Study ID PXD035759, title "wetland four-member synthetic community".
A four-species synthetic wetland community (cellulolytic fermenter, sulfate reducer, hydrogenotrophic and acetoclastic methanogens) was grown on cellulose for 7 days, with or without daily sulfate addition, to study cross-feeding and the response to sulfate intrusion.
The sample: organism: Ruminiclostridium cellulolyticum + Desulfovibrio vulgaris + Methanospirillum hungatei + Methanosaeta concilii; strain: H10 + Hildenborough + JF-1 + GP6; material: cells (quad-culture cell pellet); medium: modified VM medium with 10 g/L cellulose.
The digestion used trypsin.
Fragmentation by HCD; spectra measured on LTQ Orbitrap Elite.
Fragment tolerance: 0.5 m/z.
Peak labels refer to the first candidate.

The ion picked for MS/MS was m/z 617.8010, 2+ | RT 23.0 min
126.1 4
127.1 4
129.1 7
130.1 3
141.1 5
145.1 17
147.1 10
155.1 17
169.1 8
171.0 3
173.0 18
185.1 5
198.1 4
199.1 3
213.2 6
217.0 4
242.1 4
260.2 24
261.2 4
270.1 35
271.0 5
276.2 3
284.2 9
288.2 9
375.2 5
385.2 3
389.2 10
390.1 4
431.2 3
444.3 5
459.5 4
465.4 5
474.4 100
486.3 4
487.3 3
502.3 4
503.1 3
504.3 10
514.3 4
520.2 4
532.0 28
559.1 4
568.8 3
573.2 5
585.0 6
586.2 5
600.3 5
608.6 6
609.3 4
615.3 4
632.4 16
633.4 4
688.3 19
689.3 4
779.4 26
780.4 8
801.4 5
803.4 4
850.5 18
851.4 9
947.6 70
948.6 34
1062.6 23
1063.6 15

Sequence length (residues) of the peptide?
The peptide has 11 residues.

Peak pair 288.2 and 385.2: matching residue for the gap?
The separation is 97.0, consistent with proline (P) at residue mass 97.1.

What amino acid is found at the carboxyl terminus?
K = lysine.

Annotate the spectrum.
m/z 147.1: y1
m/z 375.2: y3
m/z 504.3: y4
m/z 632.4: y5
m/z 779.4: y6
m/z 850.5: y7
m/z 947.6: y8
m/z 474.4: y8^2
m/z 1062.6: y9
m/z 532.0: y9^2
m/z 173.0: b2
m/z 288.2: b3
m/z 385.2: b4
m/z 129.1: y1-H2O
m/z 242.1: y2-H2O
m/z 486.3: y4-H2O
m/z 615.3: y5-NH3
m/z 155.1: b2-H2O
m/z 270.1: b3-H2O
m/z 145.1: a2
m/z 260.2: a3 or y2
m/z 633.4: y5 13C
m/z 780.4: y6 13C
m/z 851.4: y7 13C
m/z 948.6: y8 13C
m/z 1063.6: y9 13C

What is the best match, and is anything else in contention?
1. ATDPAFQEDIK, probability 0.99

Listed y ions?
y1, y3, y4, y5, y6, y7, y8 and y9.

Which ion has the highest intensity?
Peak at m/z 474.4, assigned y8^2: the last 8 residues (PAFQEDIK), charge 2+.